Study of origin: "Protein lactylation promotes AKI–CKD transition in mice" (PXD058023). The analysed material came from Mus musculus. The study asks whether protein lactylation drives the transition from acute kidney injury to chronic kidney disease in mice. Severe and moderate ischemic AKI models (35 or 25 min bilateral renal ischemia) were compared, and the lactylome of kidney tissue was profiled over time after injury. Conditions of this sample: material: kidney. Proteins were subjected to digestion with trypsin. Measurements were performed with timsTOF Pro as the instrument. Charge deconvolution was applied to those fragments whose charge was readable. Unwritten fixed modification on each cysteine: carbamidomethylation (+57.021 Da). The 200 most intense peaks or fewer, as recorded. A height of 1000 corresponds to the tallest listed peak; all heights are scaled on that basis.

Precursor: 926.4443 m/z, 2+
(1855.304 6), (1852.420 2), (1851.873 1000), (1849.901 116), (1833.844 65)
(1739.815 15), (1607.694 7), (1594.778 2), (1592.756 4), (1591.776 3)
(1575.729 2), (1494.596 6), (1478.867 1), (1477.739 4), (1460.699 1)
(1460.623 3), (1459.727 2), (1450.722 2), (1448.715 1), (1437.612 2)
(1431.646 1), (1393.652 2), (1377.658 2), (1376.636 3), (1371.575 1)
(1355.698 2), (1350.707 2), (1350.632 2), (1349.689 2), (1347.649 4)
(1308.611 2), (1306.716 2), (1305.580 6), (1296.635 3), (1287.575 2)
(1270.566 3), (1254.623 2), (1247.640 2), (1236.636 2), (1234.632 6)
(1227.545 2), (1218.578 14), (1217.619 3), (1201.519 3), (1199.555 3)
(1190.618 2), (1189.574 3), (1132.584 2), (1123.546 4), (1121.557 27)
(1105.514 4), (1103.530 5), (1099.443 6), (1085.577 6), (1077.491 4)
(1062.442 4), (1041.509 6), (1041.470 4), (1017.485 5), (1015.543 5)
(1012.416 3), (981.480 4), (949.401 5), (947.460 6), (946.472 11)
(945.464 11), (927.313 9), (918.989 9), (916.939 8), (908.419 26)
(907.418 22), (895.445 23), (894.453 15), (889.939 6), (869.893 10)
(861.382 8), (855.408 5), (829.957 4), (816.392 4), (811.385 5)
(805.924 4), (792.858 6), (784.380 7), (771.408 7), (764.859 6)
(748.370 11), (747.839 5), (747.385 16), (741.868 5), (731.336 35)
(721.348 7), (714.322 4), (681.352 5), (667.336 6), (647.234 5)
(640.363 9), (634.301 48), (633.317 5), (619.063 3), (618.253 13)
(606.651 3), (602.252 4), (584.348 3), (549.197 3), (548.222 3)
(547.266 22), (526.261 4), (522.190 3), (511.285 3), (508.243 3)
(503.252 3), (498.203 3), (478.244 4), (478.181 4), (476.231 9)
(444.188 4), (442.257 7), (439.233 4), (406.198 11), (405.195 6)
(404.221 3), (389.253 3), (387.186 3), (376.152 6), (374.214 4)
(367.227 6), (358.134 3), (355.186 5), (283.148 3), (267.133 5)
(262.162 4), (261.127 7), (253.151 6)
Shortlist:
1) LM[+15.9949]DQNLK[+86.0368]CLSAAEEK, 40%
Measured neutral mass: 1850.874 Da
Assigned peaks: b2 (261.127) | b3 (376.152) | y3-H2O (387.186) | y3 (405.195) | y4 (476.231) | y5 (547.266) | b5 (618.253) | y6 (634.301) | b6-CH4SO (667.336) | b6 (731.336) | y7 (747.385) | y14-NH3++ (861.382) | y14++ (869.893) | y8 (907.418) | b7 (945.464) | b7 iso1 (946.472) | y9-H2O (1103.530) | b8 (1105.514) | y9 (1121.557) | y10-NH3 (1217.619) | b9 (1218.578) | y10 (1234.632) | b11 (1376.636) | y13 (1591.776) | precursor (1851.873)